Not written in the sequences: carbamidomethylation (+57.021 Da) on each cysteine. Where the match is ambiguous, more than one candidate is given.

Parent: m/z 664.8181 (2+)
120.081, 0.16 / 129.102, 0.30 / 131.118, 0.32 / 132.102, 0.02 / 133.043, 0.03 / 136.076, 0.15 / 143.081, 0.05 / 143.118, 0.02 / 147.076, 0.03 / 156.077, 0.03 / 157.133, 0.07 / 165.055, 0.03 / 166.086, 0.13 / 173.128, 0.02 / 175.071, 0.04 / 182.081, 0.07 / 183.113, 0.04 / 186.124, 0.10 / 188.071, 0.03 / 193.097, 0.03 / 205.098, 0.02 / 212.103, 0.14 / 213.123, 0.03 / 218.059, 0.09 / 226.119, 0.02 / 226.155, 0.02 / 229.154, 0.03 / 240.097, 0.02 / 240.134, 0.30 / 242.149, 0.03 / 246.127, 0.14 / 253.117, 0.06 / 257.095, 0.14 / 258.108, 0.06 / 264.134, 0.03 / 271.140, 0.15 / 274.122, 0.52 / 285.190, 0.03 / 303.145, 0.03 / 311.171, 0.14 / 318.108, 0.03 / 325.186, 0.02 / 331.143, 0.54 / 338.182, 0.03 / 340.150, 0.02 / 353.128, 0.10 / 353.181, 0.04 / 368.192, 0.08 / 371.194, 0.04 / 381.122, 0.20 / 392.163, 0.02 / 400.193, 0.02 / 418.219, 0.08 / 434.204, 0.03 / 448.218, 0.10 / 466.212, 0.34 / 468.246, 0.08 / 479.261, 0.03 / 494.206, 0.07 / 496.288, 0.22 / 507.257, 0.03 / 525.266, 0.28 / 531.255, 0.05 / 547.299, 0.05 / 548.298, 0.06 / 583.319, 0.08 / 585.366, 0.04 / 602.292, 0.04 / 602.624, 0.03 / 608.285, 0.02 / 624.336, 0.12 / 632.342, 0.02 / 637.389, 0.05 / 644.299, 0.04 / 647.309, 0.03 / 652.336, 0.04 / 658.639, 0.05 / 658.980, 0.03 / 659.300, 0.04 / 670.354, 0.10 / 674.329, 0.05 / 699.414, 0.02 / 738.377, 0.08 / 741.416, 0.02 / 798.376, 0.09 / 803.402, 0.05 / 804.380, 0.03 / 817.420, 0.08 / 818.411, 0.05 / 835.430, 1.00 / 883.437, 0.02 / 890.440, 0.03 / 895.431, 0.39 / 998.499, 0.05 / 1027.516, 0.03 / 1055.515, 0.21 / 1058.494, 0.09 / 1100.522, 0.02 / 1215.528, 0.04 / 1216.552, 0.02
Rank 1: LCGYPNVGKSSF (very high)
Calculated mass: 1327.6231 Da; Backbone bonds with an ion: 10 of 11; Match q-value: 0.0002; Protein: GTP-binding protein 4 (GTPBP4, Q9BZE4); Protein's organism: Homo sapiens; Order taken from the database: L1-C2
Matched peaks: 120.081 (immonium F); 133.043 (immonium C(cam)); 136.076 (immonium Y); 147.076 (int. SS-CO); 166.086 (y1); 175.071 (int. SS); 186.124 (int. GK); 212.103 (int. PN); 218.059 (int. CG); 246.127 (a2); 253.117 (y2); 271.140 (int. NVG); 274.122 (b2); 285.190 (int. VGK); 303.145 (a3); 311.171 (int. PNV); 331.143 (b3); 340.150 (y3); 368.192 (int. PNVG); 381.122 (int. CGY); 418.219 (y8 2+); 466.212 (a4); 468.246 (y4); 494.206 (b4); 496.288 (int. PNVGK); 507.257 (y5-H2O); 525.266 (y5); 583.319 (int. PNVGKS); 624.336 (y6); 738.377 (y7); 817.420 (y8-H2O); 818.411 (y8-NH3); 835.430 (y8); 998.499 (y9); 1055.515 (y10)

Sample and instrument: The sample was prepared from Homo sapiens. Anti-HA immunoprecipitation from HEK 293T cells; S-trap digestion with chymotrypsin, reduction and alkylation, Oasis HLB cleanup; nanoAcquity nanoLC on Q Exactive Plus, DDA Top10; Proteome Discoverer search for arginine methylation. The sample: strain: HEK 293T; extract: chymotrypsin digest. The digest was prepared with chymotrypsin. Fragmentation by HCD.